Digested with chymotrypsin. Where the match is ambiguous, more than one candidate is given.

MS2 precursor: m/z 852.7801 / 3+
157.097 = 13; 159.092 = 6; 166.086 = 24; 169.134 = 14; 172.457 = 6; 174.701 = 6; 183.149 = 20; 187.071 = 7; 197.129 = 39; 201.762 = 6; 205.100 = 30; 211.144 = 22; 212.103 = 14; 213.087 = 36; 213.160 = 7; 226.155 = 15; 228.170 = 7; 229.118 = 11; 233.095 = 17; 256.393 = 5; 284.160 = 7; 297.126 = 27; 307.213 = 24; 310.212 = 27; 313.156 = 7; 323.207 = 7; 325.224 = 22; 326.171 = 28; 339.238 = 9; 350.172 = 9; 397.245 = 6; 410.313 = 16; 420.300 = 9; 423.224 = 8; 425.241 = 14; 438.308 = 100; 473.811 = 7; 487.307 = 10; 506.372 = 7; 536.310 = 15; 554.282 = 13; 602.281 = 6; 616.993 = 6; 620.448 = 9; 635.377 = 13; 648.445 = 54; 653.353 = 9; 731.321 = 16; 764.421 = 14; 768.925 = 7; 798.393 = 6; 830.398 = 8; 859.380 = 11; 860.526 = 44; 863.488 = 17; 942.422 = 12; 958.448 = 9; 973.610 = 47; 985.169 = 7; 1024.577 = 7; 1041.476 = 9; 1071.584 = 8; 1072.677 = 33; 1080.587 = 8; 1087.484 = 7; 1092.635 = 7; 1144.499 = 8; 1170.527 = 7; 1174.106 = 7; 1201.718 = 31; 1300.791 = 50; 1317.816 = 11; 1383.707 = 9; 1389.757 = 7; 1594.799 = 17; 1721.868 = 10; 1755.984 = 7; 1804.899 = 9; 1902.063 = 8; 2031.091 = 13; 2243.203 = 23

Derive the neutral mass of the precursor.
2555.318 Da, from (m/z − 1.00728) × 3.

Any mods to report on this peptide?
No, none to report.

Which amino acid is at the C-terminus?
Residue: phenylalanine (F).

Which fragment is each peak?
166.09 y1, 297.13 y2, 226.16 b2, 325.22 b3, 438.31 b4, 648.45 b6, 860.53 b8, 973.61 b9, 487.31 b9^2, 1072.68 b10, 1201.72 b11, 1300.79 b12, 1902.06 b18, 2031.09 b19, 307.21 b3-H2O, 420.30 b4-H2O, 211.14 b4-NH3^2, 2243.20 b21-NH3, 410.31 a4, 620.45 a6, 169.13 int PV-CO, 187.07 int GE, 197.13 int PV, 205.10 int TM-CO, 213.09 int PD, 213.16 int VI, 228.17 int VK, 229.12 int DL, 233.10 int TM, 310.21 int PVI, 326.17 int LPD, 423.22 int PLPD, 425.24 int PDLV, 536.31 int PLPDL, 554.28 int PDLVE, 635.38 int PLPDLV, 653.35 int PDLVEV

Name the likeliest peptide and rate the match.
KPVIPLPDLVEVKTGEEGEQTMF
Estimated probability: 0.99
Other possibilities: none

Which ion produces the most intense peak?
Ion: b4. m/z: 438.308. Corresponds to the first 4 residues (KPVI), charge 1+.

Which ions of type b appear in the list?
b2, b3, b4, b6, b8, b9, b10, b11, b12, b18 and b19.

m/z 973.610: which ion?
mz=973.610; ion=b9; description=the first 9 residues (KPVIPLPDL), charge 1+

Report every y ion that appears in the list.
y1 and y2.